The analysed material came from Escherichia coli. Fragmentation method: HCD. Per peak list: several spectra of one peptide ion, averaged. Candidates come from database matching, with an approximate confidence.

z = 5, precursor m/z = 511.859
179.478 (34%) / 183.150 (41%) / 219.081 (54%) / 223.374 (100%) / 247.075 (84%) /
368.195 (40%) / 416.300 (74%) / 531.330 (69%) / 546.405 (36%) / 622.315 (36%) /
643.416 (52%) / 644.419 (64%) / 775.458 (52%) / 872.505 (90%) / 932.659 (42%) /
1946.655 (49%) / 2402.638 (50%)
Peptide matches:
* NSTAMLTTFN(deam)EVNMKPIMDLRK: 20%
* NSTAMLTTFNEVN(deam)MKPIMDLRK: 20%
* N(deam)STAMLTTFNEVNMKPIMDLRK: 20%
Marked peaks under the best match:
416.300: y3
531.330: y4
775.458: y6
872.505: y7